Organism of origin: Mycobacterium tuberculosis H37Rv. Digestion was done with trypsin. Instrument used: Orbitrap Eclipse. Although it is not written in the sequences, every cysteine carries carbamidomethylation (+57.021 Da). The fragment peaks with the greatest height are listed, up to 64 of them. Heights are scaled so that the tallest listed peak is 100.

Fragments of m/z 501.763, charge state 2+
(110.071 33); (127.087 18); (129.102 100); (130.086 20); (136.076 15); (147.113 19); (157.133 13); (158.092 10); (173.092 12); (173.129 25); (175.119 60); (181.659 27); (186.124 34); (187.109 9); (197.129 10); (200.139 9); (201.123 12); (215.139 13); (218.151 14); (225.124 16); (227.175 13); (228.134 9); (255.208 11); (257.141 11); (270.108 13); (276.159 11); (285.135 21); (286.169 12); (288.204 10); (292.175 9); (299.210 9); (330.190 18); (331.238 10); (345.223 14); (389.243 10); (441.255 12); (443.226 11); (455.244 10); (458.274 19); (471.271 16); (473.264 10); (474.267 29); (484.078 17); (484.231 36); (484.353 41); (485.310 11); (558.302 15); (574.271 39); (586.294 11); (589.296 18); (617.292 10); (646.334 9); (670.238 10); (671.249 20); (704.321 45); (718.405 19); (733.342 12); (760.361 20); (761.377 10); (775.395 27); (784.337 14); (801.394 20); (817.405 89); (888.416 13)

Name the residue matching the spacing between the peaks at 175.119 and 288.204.
The interval measures 113.085 and matches leucine or isoleucine (L/I), residue mass 113.084.

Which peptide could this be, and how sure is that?
GKIDDEGLR, 0.99

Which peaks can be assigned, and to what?
ion	m/z
y1-NH3	158.092
y1	175.119
b2	186.124
y2	288.204
b3	299.210
y3	345.223
y4	474.267
y5	589.296
y6	704.321
y7	817.405

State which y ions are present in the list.
y1, y2, y3, y4, y5, y6 and y7.